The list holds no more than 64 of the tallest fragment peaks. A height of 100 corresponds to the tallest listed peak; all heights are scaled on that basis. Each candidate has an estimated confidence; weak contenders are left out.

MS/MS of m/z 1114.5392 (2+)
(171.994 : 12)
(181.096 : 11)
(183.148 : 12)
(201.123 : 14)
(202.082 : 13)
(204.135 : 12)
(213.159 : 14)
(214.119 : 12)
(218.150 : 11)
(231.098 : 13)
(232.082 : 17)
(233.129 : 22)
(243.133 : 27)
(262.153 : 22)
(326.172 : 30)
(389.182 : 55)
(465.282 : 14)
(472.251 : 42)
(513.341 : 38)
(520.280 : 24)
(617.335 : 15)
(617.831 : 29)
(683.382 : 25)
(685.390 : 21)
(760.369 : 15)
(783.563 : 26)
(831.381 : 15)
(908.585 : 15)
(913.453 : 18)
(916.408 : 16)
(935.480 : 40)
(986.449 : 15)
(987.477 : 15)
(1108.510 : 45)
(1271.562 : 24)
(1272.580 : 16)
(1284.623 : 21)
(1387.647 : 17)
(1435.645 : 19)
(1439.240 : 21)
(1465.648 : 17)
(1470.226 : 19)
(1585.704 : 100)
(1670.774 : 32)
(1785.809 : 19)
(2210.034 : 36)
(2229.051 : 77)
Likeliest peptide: IETVSIGEDYWSYD(cam)PVVAK
Probability: 0.40
Neutral mass: 2227.064 Da
Peak labels: 201.123 [y(2)-NH3], 218.150 [y(2)], 243.133 [b(2)], 326.172 [b(3)-H2O], 513.341 [y(5)], 685.390 [y(6)], 935.480 [y(8)], 1284.623 [y(10)], 1585.704 [y(13)], 1785.809 [y(15)]

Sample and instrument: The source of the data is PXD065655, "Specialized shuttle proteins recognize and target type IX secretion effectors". Organism(s): Flavobacterium johnsoniae. Protease used: trypsin. These spectra were measured on Q Exactive Plus. Charge deconvolution was applied to those fragments whose charge was readable.